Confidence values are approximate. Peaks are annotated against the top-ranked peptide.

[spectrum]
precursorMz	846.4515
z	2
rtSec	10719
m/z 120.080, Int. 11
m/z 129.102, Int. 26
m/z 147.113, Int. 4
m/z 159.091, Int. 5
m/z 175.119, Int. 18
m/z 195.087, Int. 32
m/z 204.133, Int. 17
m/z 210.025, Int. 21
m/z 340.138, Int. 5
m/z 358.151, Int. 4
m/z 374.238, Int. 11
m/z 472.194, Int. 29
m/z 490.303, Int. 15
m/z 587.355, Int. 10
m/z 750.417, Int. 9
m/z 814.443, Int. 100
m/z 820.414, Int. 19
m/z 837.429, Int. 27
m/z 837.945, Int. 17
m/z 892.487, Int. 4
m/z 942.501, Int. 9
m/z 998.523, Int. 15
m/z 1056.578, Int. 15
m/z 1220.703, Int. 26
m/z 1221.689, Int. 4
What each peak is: 147.113 = y1 +K, 204.133 = y2 +G, 374.238 = y4 +GL, 587.355 = y7 +GGV, 750.417 = y8 +Y, 1220.703 = y12, 195.087 = b2 +HG, 358.151 = b3 +Y, 472.194 = b4 +N, 942.501 = b8, 129.102 = y1-H2O, 340.138 = b3-H2O, 837.429 = precursor-H2O²⁺, 837.945 = precursor-NH3²⁺, 120.080 = imm. F
Sequences that fit: {"HGYNPLFLYGGVGLGK": 0.99}
Mods: none
Share of listed intensity explained: 52%
Protein: Chromosomal replication initiator protein DnaA (dnaA, P0A116)
Position in protein: 202-217

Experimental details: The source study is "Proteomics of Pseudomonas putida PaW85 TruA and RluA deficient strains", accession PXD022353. Sample source (organism): Pseudomonas putida KT2440. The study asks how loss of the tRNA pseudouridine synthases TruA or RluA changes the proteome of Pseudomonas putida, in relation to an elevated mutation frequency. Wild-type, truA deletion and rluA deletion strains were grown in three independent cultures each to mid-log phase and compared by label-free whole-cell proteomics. Sample details: strain: PaW85 (KT2440 isogenic); material: whole cells; genotype: rluA deletion; medium: M9 glucose + casamino acids; time: mid-log phase. The enzyme used for digestion was trypsin. Mass spectrometer: LTQ Orbitrap XL.